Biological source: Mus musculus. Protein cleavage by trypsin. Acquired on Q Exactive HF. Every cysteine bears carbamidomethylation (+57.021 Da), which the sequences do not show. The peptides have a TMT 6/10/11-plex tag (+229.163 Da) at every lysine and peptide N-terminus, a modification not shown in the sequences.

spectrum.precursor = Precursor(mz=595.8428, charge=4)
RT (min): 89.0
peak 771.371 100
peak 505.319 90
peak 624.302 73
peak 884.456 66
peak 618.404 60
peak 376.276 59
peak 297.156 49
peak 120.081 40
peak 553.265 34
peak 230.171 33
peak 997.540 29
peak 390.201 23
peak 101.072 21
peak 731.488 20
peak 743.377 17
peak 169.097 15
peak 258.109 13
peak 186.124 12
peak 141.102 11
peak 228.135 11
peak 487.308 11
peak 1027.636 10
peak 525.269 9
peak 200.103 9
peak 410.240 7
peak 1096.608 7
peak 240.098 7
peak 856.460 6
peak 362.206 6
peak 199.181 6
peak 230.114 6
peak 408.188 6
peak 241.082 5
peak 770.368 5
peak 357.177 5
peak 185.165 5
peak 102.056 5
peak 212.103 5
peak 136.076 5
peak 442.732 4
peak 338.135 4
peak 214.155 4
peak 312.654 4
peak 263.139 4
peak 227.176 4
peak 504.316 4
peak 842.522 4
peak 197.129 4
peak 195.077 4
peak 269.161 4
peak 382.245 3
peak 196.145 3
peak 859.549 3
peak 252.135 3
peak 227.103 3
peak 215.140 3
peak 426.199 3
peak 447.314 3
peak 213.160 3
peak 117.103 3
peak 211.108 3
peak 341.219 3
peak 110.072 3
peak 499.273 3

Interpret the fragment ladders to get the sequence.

With m/z 595.8428 and charge 4+, the precursor has a neutral mass of 2379.342 Da.

With water plus a proton (19.018) as the starting point, the y ladder from the C-terminus reads:
y1 376.276: +357.258 = K(+229.16)
y2 505.319: +129.043 = E
y3 618.404: +113.085 = L/I
y4 731.488: +113.084 = L/I
y5 859.549: +128.061 = Q
y7 1027.636: +168.087 = a gap consistent with A + P
Going from the last y ion to the whole peptide (MH+): 1352.71 = a gap of unknown composition

b ions read from the N-terminal end; the starting point is a proton (1.007):
b1 390.201: +389.194 = C(+57.02) with the terminal +229.16
b2 553.265: +163.064 = Y
b3 624.302: +71.037 = A
b4 771.371: +147.069 = F
b5 884.456: +113.085 = L/I
b6 997.540: +113.084 = L/I
b7 1096.608: +99.068 = V

Across the two ladders, b 1096.608 to the complement of y 1027.636: 257.11 = a gap consistent with A + W, or E + Q

These steps get as far as CYAFLLV[gap 257.11][gap 168.087]QLLEK, leaving the gaps open. L stands for leucine or isoleucine, which have the same mass.

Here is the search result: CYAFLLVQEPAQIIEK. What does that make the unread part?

- QE: calculated 257.101, observed 257.11
- PA: calculated 168.090, observed 168.087
The whole peptide comes to 2379.328 Da, against 2379.342 measured.

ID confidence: 0.99
Fragment matches: {"Imm-Q": 101.072, "Imm-E": 102.056, "Imm-F": 120.081, "Imm-Y": 136.076, "int PA-CO": 141.102, "int PA": 169.097, "int LV-CO": 185.165, "int LL-CO": 199.181, "int AQ": 200.103, "int LV": 213.160, "int EP": 227.103, "int LL": 227.176, "int VQ": 228.135, "int QE-CO": 230.114, "whole tag": 230.171, "int QE-H2O": 240.098, "int QE": 258.109, "int PAQ": 297.156, "int LVQ": 341.219, "int VQE": 357.177, "a1": 362.206, "y1": 376.276, "b1": 390.201, "int PAQI": 410.240, "int QEPA": 426.199, "y2-H2O": 487.308, "y2": 505.319, "a2": 525.269, "b2": 553.265, "y3": 618.404, "b3": 624.302, "y4": 731.488, "a4": 743.377, "b4": 771.371, "y5-NH3": 842.522, "a5": 856.460, "y5": 859.549, "b5": 884.456, "b6": 997.540, "y7": 1027.636, "b7": 1096.608}